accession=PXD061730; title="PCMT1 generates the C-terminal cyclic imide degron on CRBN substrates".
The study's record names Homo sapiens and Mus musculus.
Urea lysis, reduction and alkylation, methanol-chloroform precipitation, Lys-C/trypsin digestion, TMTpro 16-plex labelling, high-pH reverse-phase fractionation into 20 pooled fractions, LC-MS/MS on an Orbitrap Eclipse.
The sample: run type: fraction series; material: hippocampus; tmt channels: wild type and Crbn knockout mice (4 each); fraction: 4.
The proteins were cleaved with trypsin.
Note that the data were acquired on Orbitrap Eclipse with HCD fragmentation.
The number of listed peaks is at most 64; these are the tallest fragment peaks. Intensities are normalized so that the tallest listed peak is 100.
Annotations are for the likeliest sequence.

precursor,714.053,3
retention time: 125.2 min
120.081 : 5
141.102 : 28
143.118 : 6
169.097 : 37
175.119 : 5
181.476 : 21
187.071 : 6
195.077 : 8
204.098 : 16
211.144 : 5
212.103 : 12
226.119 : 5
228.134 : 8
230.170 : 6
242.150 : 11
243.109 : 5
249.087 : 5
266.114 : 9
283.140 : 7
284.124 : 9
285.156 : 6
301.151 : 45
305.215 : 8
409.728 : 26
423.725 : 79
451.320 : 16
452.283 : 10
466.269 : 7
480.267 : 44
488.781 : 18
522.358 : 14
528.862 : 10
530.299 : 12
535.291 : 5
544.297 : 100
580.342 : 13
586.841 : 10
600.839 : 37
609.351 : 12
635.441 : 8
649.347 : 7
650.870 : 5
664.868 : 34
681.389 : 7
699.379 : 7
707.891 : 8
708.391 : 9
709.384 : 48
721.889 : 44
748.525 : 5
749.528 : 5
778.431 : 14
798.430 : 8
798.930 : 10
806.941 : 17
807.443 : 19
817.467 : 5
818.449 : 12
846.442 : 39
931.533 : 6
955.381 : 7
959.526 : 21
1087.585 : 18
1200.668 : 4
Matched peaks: 204.098 [y2 +AN], 301.151 [y3 +P], 452.283 [b1 +[+304.2071]-F], 580.342 [b2 +Q], 709.384 [b3 +E], 846.442 [b4 +H], 423.725 [b4++], 959.526 [b5 +L], 480.267 [b5++], 1087.585 [b6 +Q], 544.297 [b6++], 1200.668 [b7 +L], 600.839 [b7++], 664.868 [b8++ +Q], 721.889 [b9++ +N], 778.431 [b10++ +L], 806.941 [b11++ +G], 187.071 [y2-NH3], 283.140 [y3-H2O], 284.124 [y3-NH3], 535.291 [b6-H2O++], 798.430 [b11-NH3++], 681.389 [a3], 818.449 [a4], 931.533 [a5], 141.102 [internal PA-CO], 169.097 [internal PA], 212.103 [internal NP], 228.134 [internal NL], 242.150 [internal LQ], 243.109 [internal QN], 285.156 [internal NLG], 120.081 [F immonium], 305.215 [cleaved tag], 798.930 [b11-NH3++ iso1], 807.443 [b11++ iso1]
Proposed peptide: [+304.2071]-FQEHLQLQNLGINPAN [near certain, 99%]
PTMs: a TMTpro tag on the N-terminus | Elemental formula: C89[13C]7H151N25[15N]2O28 | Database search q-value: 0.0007 | Measured neutral mass: 2139.137 Da